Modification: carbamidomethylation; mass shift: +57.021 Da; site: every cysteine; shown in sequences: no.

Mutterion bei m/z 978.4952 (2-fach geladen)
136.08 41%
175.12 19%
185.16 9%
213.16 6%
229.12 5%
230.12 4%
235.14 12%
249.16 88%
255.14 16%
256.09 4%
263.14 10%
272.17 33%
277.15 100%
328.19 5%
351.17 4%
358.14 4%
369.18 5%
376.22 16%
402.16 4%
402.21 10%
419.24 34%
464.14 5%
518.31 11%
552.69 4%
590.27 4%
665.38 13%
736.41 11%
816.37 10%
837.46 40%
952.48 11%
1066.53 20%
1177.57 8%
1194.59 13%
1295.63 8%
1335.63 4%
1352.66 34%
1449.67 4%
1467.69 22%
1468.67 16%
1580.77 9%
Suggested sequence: IYVLDGTQNDTAFVFPR, confident
Chemical formula: C90H134N22O27; Monoisotopic mass: 1954.9789 Da; Mass error: -1.5 ppm; Intensity explained: 91%; Bond coverage: 15 of 16
Annotation: 277.15 b2, 249.16 a2, 136.08 Imm-Y, 837.46 y7, 1352.66 y12, 419.24 y3, 272.17 y2, 1467.69 y13, 1066.53 y9, 175.12 y1, 255.14 y2-NH3, 376.22 b3, 665.38 y5, 1194.59 y10, 235.14 internal YV-CO, 518.31 y4, 736.41 y6, 952.48 y8, 263.14 internal YV, 402.21 y3-NH3, 185.16 internal VL-CO, 1580.77 y14, 1295.63 y11, 1177.57 y10-NH3, 213.16 internal VL, 229.12 internal LD, 328.19 internal VLD, 1335.63 y12-NH3, 1449.67 y13-H2O, 402.16 internal DGTQ

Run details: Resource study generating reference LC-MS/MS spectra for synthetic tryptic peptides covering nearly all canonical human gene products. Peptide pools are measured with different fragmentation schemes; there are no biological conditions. Conditions of this sample: run type: standard. Which fragmentation method? HCD. The peptides are synthetic standards.